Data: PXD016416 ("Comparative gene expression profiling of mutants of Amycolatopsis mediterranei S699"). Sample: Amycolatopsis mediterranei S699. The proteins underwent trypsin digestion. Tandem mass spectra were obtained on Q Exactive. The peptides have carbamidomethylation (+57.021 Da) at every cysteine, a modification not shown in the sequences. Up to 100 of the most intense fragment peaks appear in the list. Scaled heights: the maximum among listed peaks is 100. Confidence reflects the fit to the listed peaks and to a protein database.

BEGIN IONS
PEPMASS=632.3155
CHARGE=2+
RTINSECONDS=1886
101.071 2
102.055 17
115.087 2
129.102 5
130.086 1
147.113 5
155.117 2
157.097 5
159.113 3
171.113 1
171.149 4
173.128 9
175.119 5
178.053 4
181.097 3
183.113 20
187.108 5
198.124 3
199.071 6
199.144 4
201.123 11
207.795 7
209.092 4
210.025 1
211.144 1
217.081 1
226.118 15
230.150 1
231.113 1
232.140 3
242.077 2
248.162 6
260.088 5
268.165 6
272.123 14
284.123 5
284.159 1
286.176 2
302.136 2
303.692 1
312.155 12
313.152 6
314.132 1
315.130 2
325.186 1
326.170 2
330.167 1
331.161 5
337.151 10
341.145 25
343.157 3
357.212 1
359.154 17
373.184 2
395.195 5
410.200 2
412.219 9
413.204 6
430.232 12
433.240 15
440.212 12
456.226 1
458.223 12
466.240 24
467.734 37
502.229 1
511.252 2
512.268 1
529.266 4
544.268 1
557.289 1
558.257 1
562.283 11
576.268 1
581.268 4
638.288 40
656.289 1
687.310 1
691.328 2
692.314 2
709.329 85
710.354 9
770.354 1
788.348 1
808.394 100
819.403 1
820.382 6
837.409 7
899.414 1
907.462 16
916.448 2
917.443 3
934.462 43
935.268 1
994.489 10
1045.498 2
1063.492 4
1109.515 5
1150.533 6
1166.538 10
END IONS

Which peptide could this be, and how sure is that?
LSEPQFEGQTK - confident

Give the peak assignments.
147.113 y1 +K; 248.162 y2 +T; 433.240 y4 +GQ; 562.283 y5 +E; 837.409 y7 +QF; 934.462 y8 +P; 467.734 y8²⁺; 1150.533 y10 +SE; 201.123 b2 +LS; 330.167 b3 +E; 129.102 y1-H2O; 130.086 y1-NH3; 230.150 y2-H2O; 544.268 y5-H2O; 819.403 y7-H2O; 820.382 y7-NH3; 410.200 y7-H2O²⁺; 916.448 y8-H2O; 917.443 y8-NH3; 1045.498 y9-H2O; 183.113 b2-H2O; 312.155 b3-H2O; 173.128 a2; 314.132 SEP internal; 315.130 EGQ internal; 373.184 PQF internal; 502.229 EPQF internal; 687.310 PQFEGQ internal; 101.071 imm Q; 102.055 imm E
Further peaks fit a co-eluting peptide: VGDSVVAGDAYGR/2 at m/z 633.31, with 157.097 b2; 175.119 y1; 232.140 y2; 272.123 b3; 359.154 b4; 458.223 b5; 466.240 y4; 557.289 b6; 581.268 y5; 638.288 y6; 709.329 y7; 808.394 y8; 907.462 y9; 994.489 y10; 1109.515 y11; 1166.538 y12